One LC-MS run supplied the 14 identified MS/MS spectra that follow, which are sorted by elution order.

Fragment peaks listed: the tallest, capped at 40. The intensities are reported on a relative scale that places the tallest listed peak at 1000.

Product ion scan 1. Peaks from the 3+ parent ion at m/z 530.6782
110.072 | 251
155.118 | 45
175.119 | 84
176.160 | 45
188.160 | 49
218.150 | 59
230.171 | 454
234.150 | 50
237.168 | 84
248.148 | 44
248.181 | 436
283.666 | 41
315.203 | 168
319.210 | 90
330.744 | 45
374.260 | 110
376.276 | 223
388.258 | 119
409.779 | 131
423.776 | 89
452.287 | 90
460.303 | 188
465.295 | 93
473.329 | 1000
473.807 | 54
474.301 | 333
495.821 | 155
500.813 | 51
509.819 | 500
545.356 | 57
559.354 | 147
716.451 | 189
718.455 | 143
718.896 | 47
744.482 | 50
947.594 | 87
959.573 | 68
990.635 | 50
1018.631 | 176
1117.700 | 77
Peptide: (tmt)-K(tmt)TSATAVPK(tmt)
Match probability: 99%
Identified fragments: 230.171 = tag ion; 237.168 = y2 2+; 376.276 = y1; 388.258 = b3 2+; 423.776 = b4 2+; 465.295 = b5-H2O 2+; 473.329 = y2; 474.301 = b5 2+; 500.813 = b6-H2O 2+; 509.819 = b6 2+; 559.354 = b7 2+; 744.482 = y5; 947.594 = b5; 990.635 = a6; 1018.631 = b6; 1117.700 = b7

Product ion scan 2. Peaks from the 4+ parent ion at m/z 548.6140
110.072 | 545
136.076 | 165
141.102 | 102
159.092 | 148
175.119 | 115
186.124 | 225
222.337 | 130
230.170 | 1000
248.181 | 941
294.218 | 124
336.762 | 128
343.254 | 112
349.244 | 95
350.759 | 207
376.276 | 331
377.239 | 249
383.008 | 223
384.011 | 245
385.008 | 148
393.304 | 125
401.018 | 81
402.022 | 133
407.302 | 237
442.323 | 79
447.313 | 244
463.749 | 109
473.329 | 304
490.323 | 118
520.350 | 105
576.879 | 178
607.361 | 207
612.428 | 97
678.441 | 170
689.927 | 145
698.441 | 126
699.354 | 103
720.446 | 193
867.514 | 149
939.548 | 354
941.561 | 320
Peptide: (tmt)-K(tmt)LLPEPK(tmt)PQPK(tmt)
Match probability: 99%
Identified fragments: 230.170 = tag ion; 294.218 = b1 2+; 350.759 = b2 2+; 376.276 = y1; 407.302 = b3 2+; 447.313 = b4-NH3 2+; 473.329 = y2; 520.350 = b5 2+; 576.879 = y6 2+; 689.927 = y8 2+; 698.441 = y4

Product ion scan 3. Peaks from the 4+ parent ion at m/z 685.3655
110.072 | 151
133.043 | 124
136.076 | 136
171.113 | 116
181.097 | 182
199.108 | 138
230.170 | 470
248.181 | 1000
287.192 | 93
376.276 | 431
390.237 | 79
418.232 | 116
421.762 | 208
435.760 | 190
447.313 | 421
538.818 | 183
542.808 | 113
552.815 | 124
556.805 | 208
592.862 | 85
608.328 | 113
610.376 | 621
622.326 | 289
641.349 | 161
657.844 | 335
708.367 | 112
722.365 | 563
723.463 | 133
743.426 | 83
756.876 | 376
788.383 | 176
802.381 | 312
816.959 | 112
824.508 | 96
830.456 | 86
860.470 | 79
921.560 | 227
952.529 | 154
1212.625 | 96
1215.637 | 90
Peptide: (tmt)-K(tmt)HNNC(cam)MAEC(cam)LTPTIYAK(tmt)
Match probability: 99%
Identified fragments: 110.072 = immonium H; 133.043 = immonium C(cam); 136.076 = immonium Y; 171.113 = int TP-CO; 181.097 = int TP-H2O; 199.108 = int TP; 230.170 = tag ion; 376.276 = y1; 447.313 = y2; 556.805 = b5 2+; 610.376 = y3; 622.326 = b6 2+; 657.844 = b7 2+; 722.365 = b8 2+; 723.463 = y4; 802.381 = b9 2+; 824.508 = y5; 921.560 = y6

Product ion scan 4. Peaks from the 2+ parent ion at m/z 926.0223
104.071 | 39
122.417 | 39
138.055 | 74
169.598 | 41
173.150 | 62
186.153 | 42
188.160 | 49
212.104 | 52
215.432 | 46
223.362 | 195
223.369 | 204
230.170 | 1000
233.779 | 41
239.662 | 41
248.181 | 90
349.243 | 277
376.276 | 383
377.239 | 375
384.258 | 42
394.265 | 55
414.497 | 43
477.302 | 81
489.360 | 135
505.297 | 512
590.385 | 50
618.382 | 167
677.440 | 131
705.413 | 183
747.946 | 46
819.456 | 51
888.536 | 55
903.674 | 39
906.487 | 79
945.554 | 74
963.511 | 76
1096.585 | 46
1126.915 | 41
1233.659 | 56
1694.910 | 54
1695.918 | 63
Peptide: (tmt)-FQLSNSGPNSTLK(tmt)
Match probability: 99%
Identified fragments: 212.104 = int PN; 230.170 = tag ion; 349.243 = a1; 376.276 = y1; 377.239 = b1; 477.302 = a2; 489.360 = y2; 505.297 = b2; 590.385 = a3; 618.382 = b3; 677.440 = y4; 705.413 = b4; 819.456 = b5; 888.536 = y6; 906.487 = b6; 945.554 = y7; 963.511 = b7; 1233.659 = y10

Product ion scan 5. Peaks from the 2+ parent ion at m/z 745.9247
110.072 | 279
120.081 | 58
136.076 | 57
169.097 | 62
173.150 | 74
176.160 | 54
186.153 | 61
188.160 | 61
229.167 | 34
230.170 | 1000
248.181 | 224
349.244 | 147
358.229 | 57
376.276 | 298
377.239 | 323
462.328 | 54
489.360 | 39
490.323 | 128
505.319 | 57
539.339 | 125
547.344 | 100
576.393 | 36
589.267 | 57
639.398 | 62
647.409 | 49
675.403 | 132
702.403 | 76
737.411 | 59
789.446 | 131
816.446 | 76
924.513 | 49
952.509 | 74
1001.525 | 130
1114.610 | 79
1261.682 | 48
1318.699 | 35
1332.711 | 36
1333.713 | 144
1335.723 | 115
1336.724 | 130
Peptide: (tmt)-FLGQNYYK(tmt)
Match probability: 99%
Identified fragments: 120.081 = immonium F; 136.076 = immonium Y; 230.170 = tag ion; 349.244 = a1; 376.276 = y1; 377.239 = b1; 462.328 = a2; 490.323 = b2; 539.339 = y2; 547.344 = b3; 647.409 = a4; 675.403 = b4; 702.403 = y3; 737.411 = parent-NH3 2+; 789.446 = b5; 816.446 = y4; 924.513 = a6; 952.509 = b6; 1001.525 = y6; 1114.610 = y7

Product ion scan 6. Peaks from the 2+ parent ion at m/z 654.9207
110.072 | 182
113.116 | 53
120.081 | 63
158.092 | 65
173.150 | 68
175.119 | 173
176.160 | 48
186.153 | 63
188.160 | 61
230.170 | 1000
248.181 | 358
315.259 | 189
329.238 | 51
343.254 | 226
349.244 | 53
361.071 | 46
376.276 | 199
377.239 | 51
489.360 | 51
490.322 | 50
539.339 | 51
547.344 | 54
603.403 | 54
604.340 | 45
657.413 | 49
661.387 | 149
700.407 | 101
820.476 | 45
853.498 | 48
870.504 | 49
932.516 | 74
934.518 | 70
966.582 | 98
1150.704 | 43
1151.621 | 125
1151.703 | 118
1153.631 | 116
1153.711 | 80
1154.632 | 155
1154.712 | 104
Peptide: (tmt)-VLQSYLK(tmt)
Match probability: 85%
Identified fragments: 230.170 = tag ion; 329.238 = b1; 376.276 = y1; 489.360 = y2; 657.413 = b4; 820.476 = b5
Looks chimeric with: (tmt)-FGLNVSSISR, charge 2, m/z 654.88; its peaks: 175.119 = y1; 547.344 = b3; 661.387 = b4; 932.516 = y9; 934.518 = b7

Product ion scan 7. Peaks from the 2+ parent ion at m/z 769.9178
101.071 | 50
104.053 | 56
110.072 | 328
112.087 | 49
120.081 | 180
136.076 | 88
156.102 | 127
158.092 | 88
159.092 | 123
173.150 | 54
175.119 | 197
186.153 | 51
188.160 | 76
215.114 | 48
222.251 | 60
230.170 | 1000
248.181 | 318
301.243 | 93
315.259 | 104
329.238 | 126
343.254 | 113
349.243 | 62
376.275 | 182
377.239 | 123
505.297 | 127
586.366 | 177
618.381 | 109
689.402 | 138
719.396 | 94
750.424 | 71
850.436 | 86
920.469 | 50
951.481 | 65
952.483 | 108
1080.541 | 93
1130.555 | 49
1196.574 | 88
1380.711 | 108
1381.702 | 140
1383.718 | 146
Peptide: (tmt)-LSSMAMISGLSGR
Match probability: 90%
Identified fragments: 104.053 = immonium M; 112.087 = immonium R-NH3; 158.092 = y1-NH3; 175.119 = y1; 215.114 = y2-NH3; 230.170 = tag ion; 315.259 = a1; 343.254 = b1; 719.396 = b5; 850.436 = b6; 1196.574 = y12

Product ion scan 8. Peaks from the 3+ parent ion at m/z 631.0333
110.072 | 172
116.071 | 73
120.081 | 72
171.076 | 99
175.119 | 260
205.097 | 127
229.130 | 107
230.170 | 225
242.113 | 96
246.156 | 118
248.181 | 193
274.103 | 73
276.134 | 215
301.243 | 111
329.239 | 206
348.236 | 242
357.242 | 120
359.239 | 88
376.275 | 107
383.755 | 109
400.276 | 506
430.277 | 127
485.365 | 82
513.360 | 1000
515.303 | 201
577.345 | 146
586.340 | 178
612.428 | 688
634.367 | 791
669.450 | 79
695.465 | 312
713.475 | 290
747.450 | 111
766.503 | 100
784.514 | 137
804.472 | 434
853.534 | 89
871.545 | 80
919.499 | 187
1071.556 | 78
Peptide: (tmt)-VALVTASTDGIGFAIAR
Match probability: 99%
Identified fragments: 120.081 = immonium F; 175.119 = y1; 205.097 = int GF; 229.130 = y2-NH3; 230.170 = tag ion; 246.156 = y2; 274.103 = int TDG; 276.134 = int GFA; 301.243 = a1; 329.239 = b1; 359.239 = y3; 400.276 = b2; 430.277 = y4; 485.365 = a3; 513.360 = b3; 577.345 = y5; 612.428 = b4; 634.367 = y6; 695.465 = b5-H2O; 713.475 = b5; 747.450 = y7; 766.503 = b6-H2O; 784.514 = b6; 804.472 = y8; 853.534 = b7-H2O; 871.545 = b7; 919.499 = y9

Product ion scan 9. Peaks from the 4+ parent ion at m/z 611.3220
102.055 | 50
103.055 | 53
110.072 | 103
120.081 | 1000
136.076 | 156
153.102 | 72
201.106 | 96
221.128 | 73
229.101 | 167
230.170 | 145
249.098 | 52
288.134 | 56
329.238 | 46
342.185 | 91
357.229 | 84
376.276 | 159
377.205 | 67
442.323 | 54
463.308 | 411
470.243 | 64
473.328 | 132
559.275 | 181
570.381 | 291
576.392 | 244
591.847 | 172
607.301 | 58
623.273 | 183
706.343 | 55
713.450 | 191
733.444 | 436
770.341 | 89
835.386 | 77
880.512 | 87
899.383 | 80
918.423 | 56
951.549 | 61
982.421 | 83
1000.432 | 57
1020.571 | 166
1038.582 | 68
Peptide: (tmt)-M(ox)MDFETFLPMLQHISK(tmt)
Match probability: 90%
Other contenders: (tmt)-MM(ox)DFETFLPMLQHISK(tmt) (prob. 5%)
These differ only in where the modification sits.
Identified fragments (best match): 102.055 = immonium E; 110.072 = immonium H; 120.081 = immonium F; 201.106 = int PM-CO; 229.101 = int PM; 230.170 = tag ion; 342.185 = int LPM; 357.229 = y4 2+; 376.276 = y1; 377.205 = b1; 463.308 = y2; 470.243 = int PMLQ; 559.275 = b3-CH4SO; 576.392 = y3; 591.847 = y8 2+; 607.301 = int PMLQH; 623.273 = b3; 706.343 = b4-CH4SO; 713.450 = y4; 770.341 = b4; 835.386 = b5-CH4SO; 899.383 = b5; 982.421 = b6-H2O; 1000.432 = b6

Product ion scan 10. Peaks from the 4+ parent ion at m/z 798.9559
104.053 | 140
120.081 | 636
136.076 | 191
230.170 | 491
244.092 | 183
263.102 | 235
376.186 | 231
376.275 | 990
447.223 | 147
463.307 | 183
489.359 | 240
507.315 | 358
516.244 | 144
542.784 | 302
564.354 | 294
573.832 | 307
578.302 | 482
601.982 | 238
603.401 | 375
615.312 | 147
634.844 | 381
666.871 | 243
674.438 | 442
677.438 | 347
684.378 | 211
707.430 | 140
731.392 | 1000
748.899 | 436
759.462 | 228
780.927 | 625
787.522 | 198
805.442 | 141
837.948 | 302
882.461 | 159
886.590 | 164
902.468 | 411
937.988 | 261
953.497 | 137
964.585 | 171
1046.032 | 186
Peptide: (tmt)-K(tmt)EDIAMWEVNEAFSVVVLANIK(tmt)
Match probability: 99%
Identified fragments: 104.053 = immonium M; 120.081 = immonium F; 230.170 = tag ion; 244.092 = int NE; 376.275 = y1; 489.359 = y2; 573.832 = b6 2+; 603.401 = y3; 666.871 = b7 2+; 674.438 = y4; 731.392 = b8 2+; 780.927 = b9 2+; 787.522 = y5; 837.948 = b10 2+; 886.590 = y6; 902.468 = b11 2+; 937.988 = b12 2+; 1046.032 = b14-H2O 2+

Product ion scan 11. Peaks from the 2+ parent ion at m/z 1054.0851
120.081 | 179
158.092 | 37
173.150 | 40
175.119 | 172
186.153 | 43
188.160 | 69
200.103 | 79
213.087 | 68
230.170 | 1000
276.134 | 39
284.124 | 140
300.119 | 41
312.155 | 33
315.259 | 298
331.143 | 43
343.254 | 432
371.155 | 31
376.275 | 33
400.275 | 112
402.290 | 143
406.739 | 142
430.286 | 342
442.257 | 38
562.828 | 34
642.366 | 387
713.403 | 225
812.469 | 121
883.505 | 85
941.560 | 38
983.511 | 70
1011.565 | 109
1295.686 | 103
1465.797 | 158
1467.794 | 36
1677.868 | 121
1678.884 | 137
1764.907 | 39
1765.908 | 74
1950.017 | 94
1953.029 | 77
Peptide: (tmt)-LSPDAVAQLAFQMAFLR
Match probability: 99%
Identified fragments: 120.081 = immonium F; 158.092 = y1-NH3; 175.119 = y1; 200.103 = int AQ; 213.087 = int PD; 230.170 = tag ion; 276.134 = int FQ; 284.124 = int PDA; 300.119 = int SPD; 315.259 = a1; 331.143 = int QMA; 343.254 = b1; 371.155 = int SPDA; 402.290 = a2; 430.286 = b2; 642.366 = b4; 713.403 = b5; 812.469 = b6; 883.505 = b7; 983.511 = y8; 1011.565 = b8; 1295.686 = y11; 1465.797 = y13; 1677.868 = y15; 1678.884 = y15 13C; 1764.907 = y16; 1765.908 = y16 13C

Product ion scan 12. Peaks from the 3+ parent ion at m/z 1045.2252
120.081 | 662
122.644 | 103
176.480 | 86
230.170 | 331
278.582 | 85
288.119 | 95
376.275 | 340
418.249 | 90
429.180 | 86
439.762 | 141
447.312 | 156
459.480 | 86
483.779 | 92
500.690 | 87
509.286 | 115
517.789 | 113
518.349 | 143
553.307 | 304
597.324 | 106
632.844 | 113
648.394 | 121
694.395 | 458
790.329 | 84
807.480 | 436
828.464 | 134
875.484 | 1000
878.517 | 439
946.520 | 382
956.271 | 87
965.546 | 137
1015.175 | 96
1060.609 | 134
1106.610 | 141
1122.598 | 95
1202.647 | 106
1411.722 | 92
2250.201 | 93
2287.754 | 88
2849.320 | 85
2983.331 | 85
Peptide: (tmt)-TSLYLASSASAEFFADIALAPMEAAK(tmt)
Match probability: 90%
Identified fragments: 120.081 = immonium F; 230.170 = tag ion; 288.119 = int SAE; 376.275 = y1; 418.249 = b2; 429.180 = int APME; 447.312 = y2; 518.349 = y3; 694.395 = b4; 807.480 = b5; 875.484 = y6; 878.517 = b6; 946.520 = y7; 965.546 = b7

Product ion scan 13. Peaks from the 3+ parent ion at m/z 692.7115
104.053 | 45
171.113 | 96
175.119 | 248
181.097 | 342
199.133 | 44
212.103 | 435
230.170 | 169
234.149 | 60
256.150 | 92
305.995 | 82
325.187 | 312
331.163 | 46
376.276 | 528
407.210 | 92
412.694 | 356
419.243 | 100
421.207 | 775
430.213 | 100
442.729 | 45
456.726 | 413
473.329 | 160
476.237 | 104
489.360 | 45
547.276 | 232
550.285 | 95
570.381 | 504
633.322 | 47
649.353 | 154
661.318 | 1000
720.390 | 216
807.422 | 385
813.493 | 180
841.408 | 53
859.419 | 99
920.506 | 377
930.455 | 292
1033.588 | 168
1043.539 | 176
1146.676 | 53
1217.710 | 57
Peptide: (tmt)-DMANPTALLLSAVMMLR
Match probability: 99%
Identified fragments: 104.053 = immonium M; 171.113 = int AV; 175.119 = y1; 212.103 = int NP; 230.170 = tag ion; 419.243 = y3; 476.237 = b2; 547.276 = b3; 550.285 = y4; 633.322 = a4; 649.353 = y5; 661.318 = b4; 720.390 = y6; 807.422 = y7; 841.408 = b6-H2O; 859.419 = b6; 920.506 = y8; 930.455 = b7; 1033.588 = y9; 1043.539 = b8; 1146.676 = y10; 1217.710 = y11

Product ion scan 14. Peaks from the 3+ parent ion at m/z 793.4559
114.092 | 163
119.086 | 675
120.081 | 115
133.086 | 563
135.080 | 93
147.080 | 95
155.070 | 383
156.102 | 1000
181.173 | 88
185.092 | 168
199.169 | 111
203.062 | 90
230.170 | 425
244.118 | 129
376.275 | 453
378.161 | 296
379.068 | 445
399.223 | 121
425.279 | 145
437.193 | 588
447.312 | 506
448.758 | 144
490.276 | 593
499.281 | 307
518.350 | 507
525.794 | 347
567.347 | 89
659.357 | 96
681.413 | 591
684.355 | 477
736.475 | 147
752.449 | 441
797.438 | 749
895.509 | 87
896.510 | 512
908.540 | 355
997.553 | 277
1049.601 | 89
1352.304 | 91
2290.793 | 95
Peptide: (tmt)-GFSYLVTATTTVGVAYAAK(tmt)
Match probability: 90%
Identified fragments: 120.081 = immonium F; 230.170 = tag ion; 376.275 = y1; 447.312 = y2; 518.350 = y3; 681.413 = y4; 684.355 = b4; 752.449 = y5; 797.438 = b5; 896.510 = b6; 908.540 = y7; 997.553 = b7

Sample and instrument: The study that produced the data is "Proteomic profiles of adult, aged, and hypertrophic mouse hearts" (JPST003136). Biological source: Mus musculus. Sample conditions: strain: C57BL/6J; material: heart left ventricle. Protease used: trypsin. The instrument in this experiment was Q Exactive; ions were fragmented by HCD.